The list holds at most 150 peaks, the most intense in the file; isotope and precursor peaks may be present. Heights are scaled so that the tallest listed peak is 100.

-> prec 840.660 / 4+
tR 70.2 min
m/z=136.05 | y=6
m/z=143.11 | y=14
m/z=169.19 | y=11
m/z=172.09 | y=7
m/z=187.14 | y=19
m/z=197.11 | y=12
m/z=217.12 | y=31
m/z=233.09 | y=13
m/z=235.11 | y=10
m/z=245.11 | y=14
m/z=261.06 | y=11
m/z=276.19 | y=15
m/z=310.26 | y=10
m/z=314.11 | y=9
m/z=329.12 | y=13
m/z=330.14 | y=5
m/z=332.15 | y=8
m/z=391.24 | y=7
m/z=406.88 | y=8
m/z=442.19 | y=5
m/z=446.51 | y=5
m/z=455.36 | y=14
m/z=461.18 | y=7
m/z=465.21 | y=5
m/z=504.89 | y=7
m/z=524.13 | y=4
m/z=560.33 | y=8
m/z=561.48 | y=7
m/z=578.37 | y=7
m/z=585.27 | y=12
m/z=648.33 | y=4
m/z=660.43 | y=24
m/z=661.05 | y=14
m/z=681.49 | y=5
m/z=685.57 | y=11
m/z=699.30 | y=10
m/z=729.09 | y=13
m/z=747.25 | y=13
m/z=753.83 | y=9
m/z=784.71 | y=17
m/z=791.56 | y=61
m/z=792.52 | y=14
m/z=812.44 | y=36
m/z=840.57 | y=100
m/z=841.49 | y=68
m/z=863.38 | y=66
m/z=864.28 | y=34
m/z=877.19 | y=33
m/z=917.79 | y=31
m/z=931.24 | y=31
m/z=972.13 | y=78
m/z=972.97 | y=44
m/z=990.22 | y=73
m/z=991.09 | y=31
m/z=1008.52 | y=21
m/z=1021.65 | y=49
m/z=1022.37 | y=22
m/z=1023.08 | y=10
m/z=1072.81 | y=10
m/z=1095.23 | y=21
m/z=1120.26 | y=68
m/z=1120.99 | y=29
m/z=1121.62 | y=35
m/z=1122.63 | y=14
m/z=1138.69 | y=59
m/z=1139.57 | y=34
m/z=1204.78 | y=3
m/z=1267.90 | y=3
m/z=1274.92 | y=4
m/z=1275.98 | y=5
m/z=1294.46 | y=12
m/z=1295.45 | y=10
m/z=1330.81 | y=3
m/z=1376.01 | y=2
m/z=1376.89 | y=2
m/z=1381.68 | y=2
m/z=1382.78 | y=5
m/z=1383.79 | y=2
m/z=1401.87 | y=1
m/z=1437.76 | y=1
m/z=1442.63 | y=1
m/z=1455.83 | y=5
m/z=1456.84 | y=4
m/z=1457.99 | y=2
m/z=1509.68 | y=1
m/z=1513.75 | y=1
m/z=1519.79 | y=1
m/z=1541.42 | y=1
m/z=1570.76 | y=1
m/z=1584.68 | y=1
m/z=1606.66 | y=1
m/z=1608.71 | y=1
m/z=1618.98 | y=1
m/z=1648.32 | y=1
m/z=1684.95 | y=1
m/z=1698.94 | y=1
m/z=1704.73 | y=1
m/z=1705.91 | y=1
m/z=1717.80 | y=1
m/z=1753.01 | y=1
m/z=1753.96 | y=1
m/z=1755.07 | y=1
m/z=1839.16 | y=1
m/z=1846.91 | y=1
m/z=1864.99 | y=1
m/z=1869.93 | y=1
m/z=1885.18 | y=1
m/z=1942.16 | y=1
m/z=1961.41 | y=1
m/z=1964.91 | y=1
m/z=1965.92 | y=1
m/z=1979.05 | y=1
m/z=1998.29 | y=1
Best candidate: HTSQGMGIPVLPYPEPAEPGGHGGPSTFGLDTR
Confidence: fairly confident, 90%
Elemental formula: C148H223N41O47S
Monoisotopic mass: 3358.6041 Da
Bonds covered: 11 of 32
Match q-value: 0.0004
Protein: Protein turtle homolog B (Igsf9b, E9PZ19)
Protein positions: 1137-1169
Protein's organism: Mus musculus
Precursor neutral mass: 3358.611 Da
Peak assignments:
imm(Y)	136.05
y2	276.19
y3	391.24
b8^2+	406.88
b9^2+	455.36
b10^2+	504.89
y18^3+	585.27
y20^3+	660.43
b7-18	681.49
b7	699.30
y22^3+	747.25
y23^3+ or y16-17^2+	784.71
b8	812.44
y18^2+	877.19
y20^2+	990.22
b10	1008.52
y22^2+	1120.26
b11	1121.62
b11 13C	1122.63
y25^2+	1274.92
b26^2+	1275.98
b13	1381.68
y15	1455.83
y15 13C	1456.84
y20	1979.05

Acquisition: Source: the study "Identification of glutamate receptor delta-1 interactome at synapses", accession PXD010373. The sample analysed here came from Mus musculus. For digestion, trypsin was used. Acquisition: HCD on Orbitrap Fusion Lumos. Fragment tolerance: 0.5 m/z.